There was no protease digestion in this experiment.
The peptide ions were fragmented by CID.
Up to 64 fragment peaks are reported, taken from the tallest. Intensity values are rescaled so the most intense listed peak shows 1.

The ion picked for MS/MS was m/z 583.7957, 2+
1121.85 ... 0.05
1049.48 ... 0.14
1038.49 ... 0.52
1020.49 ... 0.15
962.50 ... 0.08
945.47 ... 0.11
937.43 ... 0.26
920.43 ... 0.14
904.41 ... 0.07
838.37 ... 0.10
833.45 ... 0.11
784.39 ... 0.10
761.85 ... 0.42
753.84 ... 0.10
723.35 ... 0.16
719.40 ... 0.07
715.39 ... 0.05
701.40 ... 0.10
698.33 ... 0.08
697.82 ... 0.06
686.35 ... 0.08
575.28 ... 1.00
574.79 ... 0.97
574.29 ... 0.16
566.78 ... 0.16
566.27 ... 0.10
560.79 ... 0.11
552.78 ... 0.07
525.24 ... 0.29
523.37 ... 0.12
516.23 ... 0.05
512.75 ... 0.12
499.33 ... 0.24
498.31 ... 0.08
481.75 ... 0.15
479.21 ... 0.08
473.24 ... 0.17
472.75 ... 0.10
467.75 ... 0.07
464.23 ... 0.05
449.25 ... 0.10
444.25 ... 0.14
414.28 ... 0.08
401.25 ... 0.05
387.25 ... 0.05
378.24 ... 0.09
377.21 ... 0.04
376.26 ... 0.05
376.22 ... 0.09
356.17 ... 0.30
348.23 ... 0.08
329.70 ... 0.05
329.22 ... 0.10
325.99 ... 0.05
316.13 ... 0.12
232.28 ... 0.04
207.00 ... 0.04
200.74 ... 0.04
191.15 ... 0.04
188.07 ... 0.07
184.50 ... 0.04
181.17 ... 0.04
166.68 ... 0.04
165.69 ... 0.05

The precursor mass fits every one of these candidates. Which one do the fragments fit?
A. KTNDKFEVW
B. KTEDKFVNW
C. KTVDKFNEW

C. Matching b and y ions: 4 for A, 4 for B and 10 for C.

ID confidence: very strong
Explained peaks:
mz,ion
316.13,y2-H2O
329.22,b3
444.25,b4
472.75,b8-H2O^2+
473.24,b8-NH3^2+
481.75,b8^2+
574.79,p-H2O^2+
575.28,p-NH3^2+
701.40,b6-H2O
719.40,b6
723.35,y5
833.45,b7
838.37,y6
920.43,y7-NH3
937.43,y7
945.47,b8-NH3
962.50,b8
1020.49,y8-H2O
1038.49,y8